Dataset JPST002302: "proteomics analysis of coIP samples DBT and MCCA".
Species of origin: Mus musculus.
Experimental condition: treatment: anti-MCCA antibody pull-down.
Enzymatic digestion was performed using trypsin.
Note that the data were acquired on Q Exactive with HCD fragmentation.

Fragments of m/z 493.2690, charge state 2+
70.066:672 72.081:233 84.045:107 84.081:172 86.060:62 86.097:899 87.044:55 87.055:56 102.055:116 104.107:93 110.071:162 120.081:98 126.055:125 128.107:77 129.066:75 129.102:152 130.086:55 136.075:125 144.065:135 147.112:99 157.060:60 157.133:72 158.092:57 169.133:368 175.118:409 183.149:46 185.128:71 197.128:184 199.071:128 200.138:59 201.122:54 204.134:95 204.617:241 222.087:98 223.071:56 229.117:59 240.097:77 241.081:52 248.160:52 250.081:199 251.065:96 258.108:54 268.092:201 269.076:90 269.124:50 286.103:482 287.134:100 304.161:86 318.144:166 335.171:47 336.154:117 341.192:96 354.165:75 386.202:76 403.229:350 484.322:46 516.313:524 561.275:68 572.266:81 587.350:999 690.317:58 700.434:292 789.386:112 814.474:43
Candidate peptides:
#1 (+42.01)-ENIAIVER (90%)
Modified residues: acetylation on the N-terminus | Elemental formula: C42H72N12O15 | Theoretical neutral mass: 984.5240 Da | Mass error: -0.6 ppm | Intensity explained: 54% | Bonds covered: 7 of 7 | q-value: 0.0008 | Measured neutral mass: 984.523 Da | Residues whose order the peaks leave open: none
Interpreted peaks: 175.118: y1 | 304.161: y2 | 403.229: y3 | 516.313: y4 | 587.350: y5 | 700.434: y6 | 814.474: y7 | 286.103: b2 | 158.092: y1-17 | 287.134: y2-17 | 386.202: y3-17 | 268.092: b2-18 | 269.076: b2-17 | 144.065: a1 | 258.108: a2 | 157.133: internal-IA-28 | 185.128: internal-IA | 201.122: internal-VE-28 | 229.117: internal-VE | 72.081: imm(V) | 84.045: imm(E-18) | 86.097: imm(L/I) | 87.055: imm(N) | 102.055: imm(E)